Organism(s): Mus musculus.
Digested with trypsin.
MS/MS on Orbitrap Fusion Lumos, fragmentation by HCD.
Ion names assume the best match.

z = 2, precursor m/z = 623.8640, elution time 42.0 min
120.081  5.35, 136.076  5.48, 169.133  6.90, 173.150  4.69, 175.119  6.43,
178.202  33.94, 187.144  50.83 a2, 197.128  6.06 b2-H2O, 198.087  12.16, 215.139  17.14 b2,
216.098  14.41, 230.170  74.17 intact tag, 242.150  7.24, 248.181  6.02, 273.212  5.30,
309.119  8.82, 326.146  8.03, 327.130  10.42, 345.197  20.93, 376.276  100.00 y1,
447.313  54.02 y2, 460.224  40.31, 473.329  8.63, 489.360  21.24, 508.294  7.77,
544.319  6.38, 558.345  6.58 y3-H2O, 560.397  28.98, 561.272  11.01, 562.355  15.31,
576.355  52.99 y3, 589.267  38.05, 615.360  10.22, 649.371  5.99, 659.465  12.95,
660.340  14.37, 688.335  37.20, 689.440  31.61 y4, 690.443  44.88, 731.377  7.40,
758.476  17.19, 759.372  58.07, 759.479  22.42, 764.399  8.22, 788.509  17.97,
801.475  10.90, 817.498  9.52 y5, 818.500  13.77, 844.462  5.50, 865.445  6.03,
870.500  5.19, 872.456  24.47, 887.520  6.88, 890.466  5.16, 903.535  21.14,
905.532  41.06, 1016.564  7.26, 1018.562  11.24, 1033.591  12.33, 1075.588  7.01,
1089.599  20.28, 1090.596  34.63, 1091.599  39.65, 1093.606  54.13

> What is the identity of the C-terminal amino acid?
K = lysine.

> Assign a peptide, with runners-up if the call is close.
TLQSQLEAK[TMT6plex]
Confidence in the match: near certain
Next best: n/a